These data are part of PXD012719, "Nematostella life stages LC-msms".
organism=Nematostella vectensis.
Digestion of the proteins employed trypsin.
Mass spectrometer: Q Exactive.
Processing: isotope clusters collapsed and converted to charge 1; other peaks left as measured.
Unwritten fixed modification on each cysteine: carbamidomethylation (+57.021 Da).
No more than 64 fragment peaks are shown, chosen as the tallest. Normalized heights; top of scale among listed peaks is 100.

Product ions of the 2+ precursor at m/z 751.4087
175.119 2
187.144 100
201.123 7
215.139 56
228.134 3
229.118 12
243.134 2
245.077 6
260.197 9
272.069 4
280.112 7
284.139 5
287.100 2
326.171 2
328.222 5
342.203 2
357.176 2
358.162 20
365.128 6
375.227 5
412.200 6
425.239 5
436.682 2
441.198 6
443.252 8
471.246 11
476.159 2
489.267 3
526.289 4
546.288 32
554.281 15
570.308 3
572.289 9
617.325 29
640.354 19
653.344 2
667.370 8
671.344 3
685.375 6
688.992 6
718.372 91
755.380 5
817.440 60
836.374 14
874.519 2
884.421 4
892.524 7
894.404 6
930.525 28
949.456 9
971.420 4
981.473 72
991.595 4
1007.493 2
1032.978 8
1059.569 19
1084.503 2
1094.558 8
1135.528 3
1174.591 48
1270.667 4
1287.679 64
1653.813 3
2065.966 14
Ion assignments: 260.20 [y2], 375.23 [y3], 489.27 [y4], 546.29 [y5], 617.33 [y6], 718.37 [y7], 817.44 [y8], 930.53 [y9], 1059.57 [y10], 1174.59 [y11], 1287.68 [y12], 215.14 [b2], 328.22 [b3], 443.25 [b4], 572.29 [b5], 685.38 [b6], 425.24 [b4-H2O], 554.28 [b5-H2O], 667.37 [b6-H2O], 187.14 [a2], 201.12 [internal-VT], 229.12 [internal-LD], 243.13 [internal-EL], 245.08 [internal-DE], 287.10 [internal-GND], 342.20 [internal-ILD], 358.16 [internal-LDE], 471.25 [internal-ILDE]
Sequences that fit:
1) TILDELVTAGNDLK (0.99)
Formula: C65H112N16O24 | Calculated mass: 1500.8035 Da | Mass error: -0.5 ppm | Cleavages seen: 11 of 13 | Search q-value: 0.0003